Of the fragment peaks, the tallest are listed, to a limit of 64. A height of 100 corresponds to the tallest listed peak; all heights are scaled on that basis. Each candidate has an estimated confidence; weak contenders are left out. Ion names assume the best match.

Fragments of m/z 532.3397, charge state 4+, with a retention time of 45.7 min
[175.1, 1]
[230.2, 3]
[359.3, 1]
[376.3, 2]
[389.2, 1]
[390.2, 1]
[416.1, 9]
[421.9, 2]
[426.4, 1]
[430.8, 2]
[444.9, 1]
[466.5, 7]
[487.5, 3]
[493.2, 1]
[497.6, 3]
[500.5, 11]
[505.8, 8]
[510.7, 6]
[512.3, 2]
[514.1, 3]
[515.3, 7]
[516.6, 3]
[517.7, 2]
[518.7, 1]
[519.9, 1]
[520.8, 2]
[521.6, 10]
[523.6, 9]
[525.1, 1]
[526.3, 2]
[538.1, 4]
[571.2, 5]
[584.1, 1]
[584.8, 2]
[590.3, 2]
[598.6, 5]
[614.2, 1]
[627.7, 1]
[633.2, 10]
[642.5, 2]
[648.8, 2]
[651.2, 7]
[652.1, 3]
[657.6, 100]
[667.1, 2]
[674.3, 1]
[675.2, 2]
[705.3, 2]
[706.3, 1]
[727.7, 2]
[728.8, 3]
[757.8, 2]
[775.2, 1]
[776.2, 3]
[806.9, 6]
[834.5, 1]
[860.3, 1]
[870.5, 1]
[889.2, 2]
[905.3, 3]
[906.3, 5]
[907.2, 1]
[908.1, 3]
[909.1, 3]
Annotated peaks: 376.3 y1 +K(+229.16); 416.1 b2 +(+229.16)-GE; 515.3 b3 +V; 598.6 b7++; 648.8 b8++ +T
Call: (+229.16)-GEVPPK(+229.16)ETPK(+229.16)K(+229.16)
Match probability: 0.99
Molecular formula: C86[13C]16H172N18[15N]4O25
Calculated monoisotopic mass: 2125.3282 Da
Matched intensity: 8%
Backbone bonds with an ion: 5 of 10
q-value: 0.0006
Source protein: MARCKS-related protein (MARCKSL1, P49006)
Protein's organism: Homo sapiens
Order not shown by the fragments: G1-E2, P4-E7, P9-K10

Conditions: The sample was prepared from Homo sapiens. Experimental condition: run type: fraction series; material: hiPSC-derived pancreatic endocrine cells and adult pancreatic islets (mixed in TMT pool); extract: basic pH reversed-phase peptide fraction. The enzyme used for digestion was trypsin. The instrument was Orbitrap Fusion, and the fragmentation method was CID. Fragment m/z values are accurate only to about 0.5.